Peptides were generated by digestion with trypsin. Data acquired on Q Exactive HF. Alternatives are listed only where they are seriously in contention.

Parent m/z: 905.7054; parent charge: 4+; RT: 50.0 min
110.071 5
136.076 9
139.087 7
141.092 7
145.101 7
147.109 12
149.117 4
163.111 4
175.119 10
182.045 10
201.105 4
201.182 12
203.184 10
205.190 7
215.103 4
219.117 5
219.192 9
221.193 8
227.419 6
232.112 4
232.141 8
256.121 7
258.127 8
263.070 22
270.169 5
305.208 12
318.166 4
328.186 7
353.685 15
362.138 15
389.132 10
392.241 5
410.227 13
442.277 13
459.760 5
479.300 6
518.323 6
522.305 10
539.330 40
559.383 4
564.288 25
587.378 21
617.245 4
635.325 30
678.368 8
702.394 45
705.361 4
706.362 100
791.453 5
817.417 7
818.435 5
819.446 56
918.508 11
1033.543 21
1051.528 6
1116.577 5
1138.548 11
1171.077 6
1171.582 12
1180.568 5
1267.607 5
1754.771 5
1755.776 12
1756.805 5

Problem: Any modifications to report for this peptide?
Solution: Yes, the peptide is modified: an iTRAQ 8-plex tag on the N-terminus, oxidation on M9, an iTRAQ 8-plex tag on K13 and carbamidomethylation on C16.

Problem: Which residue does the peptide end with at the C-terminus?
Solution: Arginine [R].

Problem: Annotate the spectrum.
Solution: y1 (175.119), y2 (232.141), y4 (442.277), y5 (539.330), y5²⁺ (270.169), y6 (702.394), y7 (817.417), y9 (1051.528), y10 (1138.548), y11 (1267.607), y15 (1754.771), y18²⁺ (1171.077), b1 (392.241), b3 (564.288), b4 (635.325), b5 (706.362), b6 (819.446), b7 (918.508), b8 (1033.543), b9 (1180.568), y5-NH3 (522.305), b9-CH4SO (1116.577), a5 (678.368), a6 (791.453), internal-VD (215.103), internal-DM[+15.9949] (263.070), internal-IVD (328.186), internal-VDM[+15.9949] (362.138), internal-PMC[+57.0215] (389.132), internal-PGK[+304.2054] (587.378), Y immonium (136.076), y18²⁺ 13C (1171.582)

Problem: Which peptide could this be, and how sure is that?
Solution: [+304.2054]-SGDAAIVDM[+15.9949]VPGK[+304.2054]PMC[+57.0215]VESFSDYPPLGR - firm, 98%